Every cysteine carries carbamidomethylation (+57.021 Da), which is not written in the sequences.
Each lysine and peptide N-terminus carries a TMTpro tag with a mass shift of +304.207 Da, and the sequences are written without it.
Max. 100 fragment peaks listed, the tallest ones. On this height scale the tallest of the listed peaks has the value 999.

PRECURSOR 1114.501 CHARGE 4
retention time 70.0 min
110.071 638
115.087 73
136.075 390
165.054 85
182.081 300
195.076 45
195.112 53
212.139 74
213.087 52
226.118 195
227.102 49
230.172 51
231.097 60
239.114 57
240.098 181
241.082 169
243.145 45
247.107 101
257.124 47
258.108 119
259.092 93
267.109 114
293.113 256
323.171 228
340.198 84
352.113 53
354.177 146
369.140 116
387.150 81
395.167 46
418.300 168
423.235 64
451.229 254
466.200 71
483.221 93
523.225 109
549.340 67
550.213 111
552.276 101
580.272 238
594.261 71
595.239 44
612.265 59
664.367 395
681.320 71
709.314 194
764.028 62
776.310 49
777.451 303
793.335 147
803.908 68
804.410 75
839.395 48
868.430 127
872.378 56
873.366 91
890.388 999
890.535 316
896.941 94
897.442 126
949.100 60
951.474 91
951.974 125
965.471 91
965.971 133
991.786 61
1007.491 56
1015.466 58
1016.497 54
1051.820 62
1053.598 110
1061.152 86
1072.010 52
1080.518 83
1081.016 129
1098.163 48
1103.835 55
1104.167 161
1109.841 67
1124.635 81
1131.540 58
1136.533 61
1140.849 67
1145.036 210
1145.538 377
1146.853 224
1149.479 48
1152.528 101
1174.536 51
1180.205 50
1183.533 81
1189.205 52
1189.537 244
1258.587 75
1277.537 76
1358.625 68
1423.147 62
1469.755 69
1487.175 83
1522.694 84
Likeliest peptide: LMDILYASEEHEGHTEEPEAEEQAHEQQPPQQEEY - near certain
Mods: only the fixed ones; Chemical formula: C184[13C]7H281N47[15N]2O72S; Theoretical neutral mass: 4453.9729 Da; Cleavages seen: 18 of 34; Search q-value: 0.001; Protein match: Microtubule-associated protein RP/EB family member 2 (MAPRE2, Q15555); Residues: 293-327; Order not shown by the fragments: S8-E10, T15-E16, P18-E26, P30-E34
Ions assigned: 110.071 is imm H, 136.075 is imm Y, 182.081 is y1, 195.112 is int(PP), 213.087 is int(TE-H2O), 226.118 is int(QP), 227.102 is int(EP), 231.097 is int(TE), 239.114 is int(HT), 240.098 is int(EQ-H2O), 241.082 is int(EE-H2O), 257.124 is int(QQ), 258.108 is int(EQ), 259.092 is int(EE), 267.109 is int(EH), 293.113 is y2-H2O, 323.171 is int(QPP), 354.177 is int(QQP), 369.140 is int(EEQ-H2O), 387.150 is int(EEQ), 395.167 is int(HEQ), 418.300 is b1, 451.229 is int(QQPP), 483.221 is int(EQQP), 523.225 is int(HEQQ), 549.340 is b2, 550.213 is y4-H2O, 580.272 is int(PPQQE), 612.265 is int(PQQEE), 664.367 is b3, 709.314 is int(PPQQEE), 776.310 is y6-NH3, 777.451 is b4, 793.335 is y6, 803.908 is b11^2+, 804.410 is b11^2+ 13C, 868.430 is b12^2+, 872.378 is y7-H2O, 873.366 is y7-NH3, 890.388 is y7, 890.535 is b5, 896.941 is b13^2+, 897.442 is b13^2+ 13C, 965.471 is b14^2+, 965.971 is b14^2+ 13C, 1053.598 is b6, 1080.518 is b16^2+, 1081.016 is b16^2+ 13C, 1103.835 is b26^3+, 1104.167 is b26^3+ 13C, 1124.635 is b7, 1145.036 is b17^2+, 1145.538 is b17^2+ 13C, 1189.205 is b28^3+, 1469.755 is b10

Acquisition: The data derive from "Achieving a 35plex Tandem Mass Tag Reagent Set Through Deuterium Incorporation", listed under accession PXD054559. The biological source of the sample is Homo sapiens. Digested with trypsin. Fragmentation: HCD.